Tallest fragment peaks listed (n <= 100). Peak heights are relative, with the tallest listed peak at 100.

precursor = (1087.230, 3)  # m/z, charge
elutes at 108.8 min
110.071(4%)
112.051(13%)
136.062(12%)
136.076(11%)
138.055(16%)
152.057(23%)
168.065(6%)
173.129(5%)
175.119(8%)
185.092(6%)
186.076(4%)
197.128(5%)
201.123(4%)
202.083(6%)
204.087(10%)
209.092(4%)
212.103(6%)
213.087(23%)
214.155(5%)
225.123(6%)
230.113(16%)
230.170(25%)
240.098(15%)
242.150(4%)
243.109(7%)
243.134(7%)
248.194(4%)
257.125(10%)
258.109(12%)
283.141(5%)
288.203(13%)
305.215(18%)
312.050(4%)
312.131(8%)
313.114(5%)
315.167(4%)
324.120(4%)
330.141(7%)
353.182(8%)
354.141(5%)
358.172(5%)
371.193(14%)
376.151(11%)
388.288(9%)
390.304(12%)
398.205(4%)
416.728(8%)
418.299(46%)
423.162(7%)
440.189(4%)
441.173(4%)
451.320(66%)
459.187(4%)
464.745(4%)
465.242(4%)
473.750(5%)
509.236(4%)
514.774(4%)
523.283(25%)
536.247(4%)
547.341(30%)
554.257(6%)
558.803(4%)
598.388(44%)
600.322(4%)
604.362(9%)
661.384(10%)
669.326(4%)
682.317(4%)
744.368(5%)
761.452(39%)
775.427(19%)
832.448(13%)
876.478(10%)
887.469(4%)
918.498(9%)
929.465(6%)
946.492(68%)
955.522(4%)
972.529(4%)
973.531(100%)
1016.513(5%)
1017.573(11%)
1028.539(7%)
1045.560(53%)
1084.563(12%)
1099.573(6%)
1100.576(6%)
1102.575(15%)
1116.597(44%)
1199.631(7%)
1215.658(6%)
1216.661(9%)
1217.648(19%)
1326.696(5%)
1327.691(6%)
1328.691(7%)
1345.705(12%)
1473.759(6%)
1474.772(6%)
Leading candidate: [TMTpro]-IEGGNGNVATQQNSLEQLEPDYFK[TMTpro] (0.99)
Modifications: a TMTpro tag on the N-terminus and a TMTpro tag on K24
Formula: C130[13C]14H225N33[15N]4O48
Calculated monoisotopic mass: 3258.6654 Da
Share of listed intensity explained: 74%
Bonds covered: 19 of 23
Fragment matches: y1+ 451.320, y2+ 598.388, y3+ 761.452, y4+ 876.478, y5+ 973.531, y6+ 1102.575, y7+ 1215.658, b1+ 418.299, b2+ 547.341, b3+ 604.362, b4+ 661.384, b5+ 775.427, b6+ 832.448, b7+ 946.492, b8+ 1045.560, b9+ 1116.597, b10+ 1217.648, b11+ 1345.705, b12+ 1473.759, y5-H2O+ 955.522, y6-H2O+ 1084.563, y8-NH3+ 1326.696, b7-NH3+ 929.465, b8-NH3+ 1028.539, b9-NH3+ 1099.573, b10-H2O+ 1199.631, b11-H2O+ 1327.691, a1+ 390.304, a7+ 918.498, int SL-CO 173.129, int PD-CO 185.092, int SL 201.123, int NS 202.083, int TQ-H2O 212.103, int PD 213.087, int QL-CO 214.155, int LE-H2O 225.123, int TQ 230.113, int EQ-H2O 240.098, int QL 242.150, int QN 243.109, int LE 243.134, int QQ 257.125, int EQ 258.109, int QNS-H2O 312.131, int NSL 315.167, int QNS 330.141, int LEQ-H2O 353.182, int TQQ 358.172, int LEQ 371.193, int PDY 376.151, immonium Y 136.076, cleaved tag 305.215, b9-NH3+ iso1 1100.576, b11-H2O+ iso1 1328.691, b12+ iso1 1474.772

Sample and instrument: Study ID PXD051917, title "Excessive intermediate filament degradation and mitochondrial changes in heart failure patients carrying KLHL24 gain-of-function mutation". Material from Homo sapiens was analysed. The peptides come from proteins digested with trypsin. The mass spectrometer used was Orbitrap Exploris 480, with HCD as the fragmentation method.